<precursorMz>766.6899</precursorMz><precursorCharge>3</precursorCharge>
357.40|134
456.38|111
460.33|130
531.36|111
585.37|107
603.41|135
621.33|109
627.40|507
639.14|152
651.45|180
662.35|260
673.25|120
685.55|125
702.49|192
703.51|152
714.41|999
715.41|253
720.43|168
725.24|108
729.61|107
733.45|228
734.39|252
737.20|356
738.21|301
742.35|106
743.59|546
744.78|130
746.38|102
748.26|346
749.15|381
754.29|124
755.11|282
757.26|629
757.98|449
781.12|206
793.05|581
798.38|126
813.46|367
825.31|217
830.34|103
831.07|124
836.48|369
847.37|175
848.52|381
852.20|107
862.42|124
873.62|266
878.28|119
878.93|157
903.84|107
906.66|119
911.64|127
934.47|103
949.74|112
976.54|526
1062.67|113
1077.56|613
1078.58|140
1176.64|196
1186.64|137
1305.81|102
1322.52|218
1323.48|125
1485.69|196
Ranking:
  SADDSYVSGPDDIYVSPNQIR - 90%
Monoisotopic mass: 2297.0448 Da
Precursor error: +1.3 ppm
Explained intensity: 43%
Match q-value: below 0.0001
Order not fixed by the main ion series: S1-Y6, G9-I13, P17-I20
Marked peaks: 627.40 y5, 714.41 y6, 813.46 y7, 976.54 y8, 737.20 y13++, 781.12 y14++, 830.34 y15++, 639.14 b6, 825.31 b8, 1322.52 b13, 1485.69 b14, 743.59 b14++, 793.05 b15++, 836.48 b16++, 1062.67 b20++, 1186.64 y10-H2O, 651.45 y11-H2O++, 734.39 b14-H2O++, 715.41 y6 isotope, 1323.48 b13 isotope

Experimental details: Species in the dataset: Bathymodiolus thermophilus and Bathymodiolus azoricus. Conditions of this sample: material: gill tissue. The digestion used trypsin. Fragment tolerance: 0.5 m/z.